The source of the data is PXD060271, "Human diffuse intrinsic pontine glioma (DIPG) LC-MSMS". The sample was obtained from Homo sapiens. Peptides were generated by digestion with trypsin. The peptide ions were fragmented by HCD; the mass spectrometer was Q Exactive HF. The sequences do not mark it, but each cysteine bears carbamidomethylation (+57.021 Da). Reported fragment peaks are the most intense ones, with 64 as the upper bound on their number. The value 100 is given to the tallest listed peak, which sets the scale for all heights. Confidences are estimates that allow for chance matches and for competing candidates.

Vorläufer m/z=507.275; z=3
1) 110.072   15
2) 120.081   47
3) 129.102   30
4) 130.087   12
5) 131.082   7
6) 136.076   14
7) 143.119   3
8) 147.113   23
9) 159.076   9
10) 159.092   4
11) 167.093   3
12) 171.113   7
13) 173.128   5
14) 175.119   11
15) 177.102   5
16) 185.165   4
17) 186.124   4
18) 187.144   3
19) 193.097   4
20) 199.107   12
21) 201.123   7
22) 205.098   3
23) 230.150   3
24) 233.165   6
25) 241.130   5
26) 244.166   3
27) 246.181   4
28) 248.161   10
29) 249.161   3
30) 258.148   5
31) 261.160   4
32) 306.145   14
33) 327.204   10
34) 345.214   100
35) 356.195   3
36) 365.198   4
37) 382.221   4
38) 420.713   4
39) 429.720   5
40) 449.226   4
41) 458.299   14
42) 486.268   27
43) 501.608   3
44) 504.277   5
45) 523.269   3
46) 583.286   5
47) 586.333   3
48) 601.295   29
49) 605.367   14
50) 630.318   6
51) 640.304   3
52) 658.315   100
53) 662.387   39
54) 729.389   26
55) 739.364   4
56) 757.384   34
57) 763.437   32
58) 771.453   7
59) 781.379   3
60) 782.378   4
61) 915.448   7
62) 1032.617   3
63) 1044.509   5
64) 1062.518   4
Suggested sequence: TRLDN(+0.98)GVTGFIPTK
Match probability: 99%
Theoretical neutral mass: 1518.8042 Da
Matched intensity: 85%
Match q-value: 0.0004
Taxon: Homo sapiens
Measured neutral mass: 1518.803 Da
Residues whose order the peaks leave open: T1-L3
Explained peaks:
1) 110.072   15 <unknown>
2) 120.081   47 <immonium F>
3) 129.102   30 <y1-H2O>
4) 130.087   12 <y1-NH3>
5) 131.082   7 <int. TG-CO>
6) 136.076   14 <unknown>
7) 143.119   3 <unknown>
8) 147.113   23 <y1>
9) 159.076   9 <int. TG>
10) 159.092   4 <unknown>
11) 167.093   3 <unknown>
12) 171.113   7 <int. PT-CO>
13) 173.128   5 <int. VT-CO>
14) 175.119   11 <unknown>
15) 177.102   5 <int. GF-CO>
16) 185.165   4 <unknown>
17) 186.124   4 <b3++>
18) 187.144   3 <unknown>
19) 193.097   4 <unknown>
20) 199.107   12 <int. PT>
21) 201.123   7 <int. VT>
22) 205.098   3 <int. GF>
23) 230.150   3 <y2-H2O>
24) 233.165   6 <int. FI-CO>
25) 241.130   5 <b2-NH3>
26) 244.166   3 <unknown>
27) 246.181   4 <unknown>
28) 248.161   10 <y2>
29) 249.161   3 <unknown>
30) 258.148   5 <unknown>
31) 261.160   4 <int. FI>
32) 306.145   14 <int. TGF>
33) 327.204   10 <y3-H2O>
34) 345.214   100 <y3>
35) 356.195   3 <unknown>
36) 365.198   4 <unknown>
37) 382.221   4 <y7++>
38) 420.713   4 <b8-H2O++>
39) 429.720   5 <b8++>
40) 449.226   4 <b9-H2O++>
41) 458.299   14 <y4>
42) 486.268   27 <b4>
43) 501.608   3 <unknown>
44) 504.277   5 <unknown>
45) 523.269   3 <unknown>
46) 583.286   5 <b5-H2O>
47) 586.333   3 <unknown>
48) 601.295   29 <b5>
49) 605.367   14 <y5>
50) 630.318   6 <a6>
51) 640.304   3 <b6-H2O>
52) 658.315   100 <b6>
53) 662.387   39 <y6>
54) 729.389   26 <a7>
55) 739.364   4 <unknown>
56) 757.384   34 <b7>
57) 763.437   32 <y7>
58) 771.453   7 <unknown>
59) 781.379   3 <unknown>
60) 782.378   4 <unknown>
61) 915.448   7 <b9>
62) 1032.617   3 <unknown>
63) 1044.509   5 <b10-H2O>
64) 1062.518   4 <b10>